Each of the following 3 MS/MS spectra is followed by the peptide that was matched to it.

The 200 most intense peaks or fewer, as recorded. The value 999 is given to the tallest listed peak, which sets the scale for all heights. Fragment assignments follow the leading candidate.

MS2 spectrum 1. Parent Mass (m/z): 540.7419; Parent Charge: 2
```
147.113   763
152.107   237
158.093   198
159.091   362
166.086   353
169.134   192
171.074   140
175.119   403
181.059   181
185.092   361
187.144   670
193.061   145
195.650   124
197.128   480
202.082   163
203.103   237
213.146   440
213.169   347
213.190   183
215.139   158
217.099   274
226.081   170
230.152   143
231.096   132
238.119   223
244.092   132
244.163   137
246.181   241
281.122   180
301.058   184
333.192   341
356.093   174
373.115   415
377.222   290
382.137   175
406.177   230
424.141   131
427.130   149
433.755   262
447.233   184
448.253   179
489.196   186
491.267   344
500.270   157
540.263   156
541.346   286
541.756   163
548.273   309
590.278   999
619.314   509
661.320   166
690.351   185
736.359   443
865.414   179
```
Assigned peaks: 147.113 (y1), 159.091 (imm W), 226.081 (b2-H2O), 244.092 (b2), 333.192 (y2), 373.115 (b3-H2O), 447.233 (y3), 548.273 (y4), 619.314 (y5), 690.351 (y6)
Interpretation: ENM[Oxidation]AATNWK
Confidence in the match: 99%
Competing matches: none found
Calculated mass: 1079.4706 Da; Precursor mass error: -1.2 ppm; Backbone bonds with an ion: 7 of 8

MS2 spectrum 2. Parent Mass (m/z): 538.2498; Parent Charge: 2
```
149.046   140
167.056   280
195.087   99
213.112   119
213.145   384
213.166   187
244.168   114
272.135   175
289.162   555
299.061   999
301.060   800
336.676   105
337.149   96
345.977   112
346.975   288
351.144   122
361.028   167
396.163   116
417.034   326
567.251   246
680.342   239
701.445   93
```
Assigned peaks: 272.135 (y2-NH3), 289.162 (y2), 396.163 (b4), 567.251 (y4), 680.342 (y5)
Interpretation: SNGHIYDNR
Confidence in the match: 90%
Competing matches: none found
Calculated mass: 1074.4843 Da; Precursor mass error: +0.7 ppm; Backbone bonds with an ion: 3 of 8

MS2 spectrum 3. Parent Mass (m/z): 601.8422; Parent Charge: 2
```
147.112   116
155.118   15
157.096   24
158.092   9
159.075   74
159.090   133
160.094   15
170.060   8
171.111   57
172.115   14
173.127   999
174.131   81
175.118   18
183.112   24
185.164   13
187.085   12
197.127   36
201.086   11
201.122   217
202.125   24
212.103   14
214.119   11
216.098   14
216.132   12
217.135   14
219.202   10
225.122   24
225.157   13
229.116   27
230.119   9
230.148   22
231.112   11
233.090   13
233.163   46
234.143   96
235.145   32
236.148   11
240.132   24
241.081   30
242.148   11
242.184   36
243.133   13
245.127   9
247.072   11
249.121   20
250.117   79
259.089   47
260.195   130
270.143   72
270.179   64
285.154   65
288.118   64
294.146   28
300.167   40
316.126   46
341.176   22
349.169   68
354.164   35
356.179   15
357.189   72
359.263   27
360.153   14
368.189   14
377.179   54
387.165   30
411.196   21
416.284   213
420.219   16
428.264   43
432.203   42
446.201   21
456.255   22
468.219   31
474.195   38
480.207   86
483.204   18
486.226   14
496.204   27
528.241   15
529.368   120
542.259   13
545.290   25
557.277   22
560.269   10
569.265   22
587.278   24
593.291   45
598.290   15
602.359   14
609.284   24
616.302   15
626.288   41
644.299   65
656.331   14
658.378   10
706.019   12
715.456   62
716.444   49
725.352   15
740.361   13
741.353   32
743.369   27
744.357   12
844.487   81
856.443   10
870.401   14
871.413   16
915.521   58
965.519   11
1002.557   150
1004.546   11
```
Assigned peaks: 147.112 (y1), 157.096 (GV internal), 159.075 (SA internal), 159.090 (imm W), 160.094 (imm W isotope), 171.111 (LG internal), 172.115 (LG internal isotope), 173.127 (a2), 174.131 (a2 isotope), 183.112 (b2-H2O), 201.086 (AE internal), 201.122 (b2), 202.125 (b2 isotope), 242.184 (y2-H2O), 260.195 (y2), 270.143 (b3-H2O), 270.179 (LGV internal), 288.118 (SAE internal), 300.167 (WL internal), 316.126 (EW internal), 341.176 (b4-H2O), 357.189 (WLG internal), 359.263 (y3), 387.165 (AEW internal), 416.284 (y4), 456.255 (WLGV internal), 474.195 (SAEW internal), 529.368 (y5), 844.487 (y7), 915.521 (y8), 1002.557 (y9)
Interpretation: SLSAEWLGVLK
Confidence in the match: 99%
Competing matches: none found
Calculated mass: 1201.6707 Da; Precursor mass error: -0.7 ppm; Backbone bonds with an ion: 8 of 10

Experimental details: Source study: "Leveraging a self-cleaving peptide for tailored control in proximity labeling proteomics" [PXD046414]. Sample from Homo sapiens. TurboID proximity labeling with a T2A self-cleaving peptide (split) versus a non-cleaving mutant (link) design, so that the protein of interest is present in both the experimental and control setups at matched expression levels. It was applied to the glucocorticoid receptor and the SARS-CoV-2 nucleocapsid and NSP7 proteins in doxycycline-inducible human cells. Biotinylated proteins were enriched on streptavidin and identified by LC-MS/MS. Peptides were produced with trypsin as the protease. Instrument used: Q Exactive HF. These are deconvoluted peaks, so an ion of higher charge, the precursor included, can appear at its 1+ m/z.